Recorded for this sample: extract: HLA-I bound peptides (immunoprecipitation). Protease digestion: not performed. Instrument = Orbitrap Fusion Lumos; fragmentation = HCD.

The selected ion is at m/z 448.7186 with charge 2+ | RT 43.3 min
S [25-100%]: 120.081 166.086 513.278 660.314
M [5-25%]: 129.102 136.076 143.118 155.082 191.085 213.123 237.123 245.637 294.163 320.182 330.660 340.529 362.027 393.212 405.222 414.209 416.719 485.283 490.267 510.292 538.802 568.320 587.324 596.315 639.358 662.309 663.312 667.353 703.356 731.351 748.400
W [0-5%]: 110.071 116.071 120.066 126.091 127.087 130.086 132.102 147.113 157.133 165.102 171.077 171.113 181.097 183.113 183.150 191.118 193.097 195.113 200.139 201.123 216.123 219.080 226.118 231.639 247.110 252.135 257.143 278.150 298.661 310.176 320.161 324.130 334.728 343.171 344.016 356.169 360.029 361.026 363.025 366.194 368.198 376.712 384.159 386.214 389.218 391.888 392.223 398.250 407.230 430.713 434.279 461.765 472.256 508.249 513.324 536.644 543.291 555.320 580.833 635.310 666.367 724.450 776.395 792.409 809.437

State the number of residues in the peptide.
The peptide has 8 residues.

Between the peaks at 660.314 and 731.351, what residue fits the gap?
The step is 71.037; alanine (A) has residue mass 71.037 and matches it.

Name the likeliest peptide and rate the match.
RDAAVM[Oxidation]AF - 0.99

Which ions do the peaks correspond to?
513.278 b5, 660.314 b6, 166.086 y1, 120.081 immonium F, 703.356 a7, 414.209 b4, 485.283 a5, 416.719 p-CH4SO^2, 731.351 b7, 330.660 b6^2, 237.123 y2, 490.267 y5-CH4SO, 596.315 b6-CH4SO, 667.353 b7-CH4SO, 143.118 int(AV-CO), 191.085 int(M[Oxidation]A-CO), 219.080 int(M[Oxidation]A), 384.159 y3, 171.113 int(AV), 386.214 a4, 257.143 b5^2, 343.171 b3, 320.161 y3-CH4SO, 247.110 int(VM[Oxidation])